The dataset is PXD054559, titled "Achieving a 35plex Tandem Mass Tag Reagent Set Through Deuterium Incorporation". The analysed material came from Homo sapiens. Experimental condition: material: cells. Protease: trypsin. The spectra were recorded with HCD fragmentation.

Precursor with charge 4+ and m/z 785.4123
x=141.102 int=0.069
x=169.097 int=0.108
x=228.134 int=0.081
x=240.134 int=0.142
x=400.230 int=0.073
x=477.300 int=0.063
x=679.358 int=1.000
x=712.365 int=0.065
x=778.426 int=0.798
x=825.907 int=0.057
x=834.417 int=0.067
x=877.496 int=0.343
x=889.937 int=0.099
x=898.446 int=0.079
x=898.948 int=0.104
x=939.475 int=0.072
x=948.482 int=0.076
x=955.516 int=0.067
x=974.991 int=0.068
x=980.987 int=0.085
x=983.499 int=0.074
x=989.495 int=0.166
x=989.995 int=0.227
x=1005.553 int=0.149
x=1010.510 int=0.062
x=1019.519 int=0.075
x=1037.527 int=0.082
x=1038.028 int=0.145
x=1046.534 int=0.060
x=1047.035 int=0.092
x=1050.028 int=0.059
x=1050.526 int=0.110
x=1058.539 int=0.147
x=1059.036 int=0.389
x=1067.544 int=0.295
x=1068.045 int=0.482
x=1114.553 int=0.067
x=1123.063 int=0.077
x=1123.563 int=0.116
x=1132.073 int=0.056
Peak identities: 141.102 (int PA-CO), 169.097 (int PA), 228.134 (int VQ), 240.134 (int PAA), 400.230 (y3), 477.300 (b2), 679.358 (b4), 778.426 (b5), 825.907 (y14-NH3^2), 834.417 (y14^2), 877.496 (b6), 889.937 (y15-NH3^2), 898.446 (y15^2), 898.948 (y15^2 M+1), 939.475 (y16-NH3^2), 955.516 (y7), 974.991 (y17-NH3^2), 983.499 (y17^2), 1005.553 (b7), 1010.510 (y18-NH3^2), 1058.539 (y19-H2O^2), 1059.036 (y19-NH3^2), 1067.544 (y19^2), 1068.045 (y19^2 M+1), 1123.063 (y20-NH3^2), 1123.563 (y20-NH3^2 M+1)
First choice: (tmtpro)-TASDVVQPAAVQAQGQVNDENRRPQR [good]
Molecular formula: C123[13C]7H217N43[15N]2O45; Calculated monoisotopic mass: 3137.6251 Da; Precursor mass error: -1.6 ppm; Explained intensity: 79%; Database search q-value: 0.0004; Taxon: Homo sapiens; Residues the ladder does not order: T1-A2, S3-D4, P8-A9, A10-V11, A13-D19, E20-R23, P24-R26